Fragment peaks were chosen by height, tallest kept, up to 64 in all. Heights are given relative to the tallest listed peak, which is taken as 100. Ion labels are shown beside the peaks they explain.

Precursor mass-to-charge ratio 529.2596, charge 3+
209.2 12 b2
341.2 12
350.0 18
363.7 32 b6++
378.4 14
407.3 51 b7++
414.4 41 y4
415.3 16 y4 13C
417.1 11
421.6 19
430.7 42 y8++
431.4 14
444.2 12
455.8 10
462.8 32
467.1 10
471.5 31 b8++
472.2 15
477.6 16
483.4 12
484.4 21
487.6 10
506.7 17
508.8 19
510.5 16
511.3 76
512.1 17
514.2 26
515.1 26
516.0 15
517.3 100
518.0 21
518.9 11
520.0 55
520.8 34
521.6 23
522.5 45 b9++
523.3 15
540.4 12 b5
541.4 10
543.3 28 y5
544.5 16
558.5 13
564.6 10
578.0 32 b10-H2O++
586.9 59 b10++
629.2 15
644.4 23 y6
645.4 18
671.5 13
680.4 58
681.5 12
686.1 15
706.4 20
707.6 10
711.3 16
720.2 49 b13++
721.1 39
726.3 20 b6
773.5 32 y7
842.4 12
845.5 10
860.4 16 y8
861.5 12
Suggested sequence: AHPSFWSETEGPLK
Confidence: 0.99
Modifications: none; Calculated monoisotopic mass: 1584.7573 Da; Precursor mass error: -0.2 ppm; Matched intensity: 35%; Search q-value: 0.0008; From protein: Phosphoribulokinase/uridine kinase domain-containing protein (KP509_07G068000, A0A8T2UFX7); Position in protein: 280-293; Observed mass: 1584.757 Da

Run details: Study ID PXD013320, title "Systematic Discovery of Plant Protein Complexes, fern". Source species: Ceratopteris richardii. Recorded for this sample: run type: fraction series; material: frond extract; extract: native extract, size exclusion chromatography. The digesting enzyme was trypsin. The mass spectrometer was Orbitrap Fusion. Fragments were measured at unit resolution, so match them within 0.5 m/z.